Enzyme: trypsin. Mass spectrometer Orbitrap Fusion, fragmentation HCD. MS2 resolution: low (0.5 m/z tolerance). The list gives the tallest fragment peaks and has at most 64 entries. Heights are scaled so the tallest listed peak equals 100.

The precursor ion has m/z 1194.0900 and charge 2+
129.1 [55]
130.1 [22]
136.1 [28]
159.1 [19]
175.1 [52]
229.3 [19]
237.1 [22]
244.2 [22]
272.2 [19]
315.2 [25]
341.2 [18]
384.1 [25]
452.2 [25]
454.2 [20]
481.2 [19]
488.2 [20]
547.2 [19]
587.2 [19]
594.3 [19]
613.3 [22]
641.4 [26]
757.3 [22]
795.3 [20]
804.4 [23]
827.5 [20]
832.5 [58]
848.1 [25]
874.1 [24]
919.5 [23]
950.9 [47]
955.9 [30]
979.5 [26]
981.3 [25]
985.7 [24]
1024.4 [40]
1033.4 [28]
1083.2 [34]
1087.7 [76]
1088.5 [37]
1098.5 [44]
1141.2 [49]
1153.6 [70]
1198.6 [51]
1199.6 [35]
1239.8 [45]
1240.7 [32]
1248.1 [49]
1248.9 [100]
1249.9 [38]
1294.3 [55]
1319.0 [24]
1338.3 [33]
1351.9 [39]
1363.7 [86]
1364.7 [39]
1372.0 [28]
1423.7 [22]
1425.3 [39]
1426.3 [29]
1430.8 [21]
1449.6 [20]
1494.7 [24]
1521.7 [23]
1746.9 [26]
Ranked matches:
  M[Oxidation]DASGYPQSAPLPANNVLQIER | good, 90%
PTMs: oxidation on M1
Molecular formula: C102H163N29O35S
Precursor error: +2.8 ppm
Matched intensity: 24%
Backbone bonds with an ion: 8 of 21
Neutral mass: 2386.165 Da
Identified fragments:
y12: 1363.7
y10: 1153.6
y1: 175.1
b10: 1024.4
y12 13C: 1364.7
y17++: 955.9
imm. Y: 136.1
b6 or y5-NH3: 641.4
y16: 1746.9
y16++: 874.1
y8: 985.7
y14: 1521.7
y6: 757.3
a6: 613.3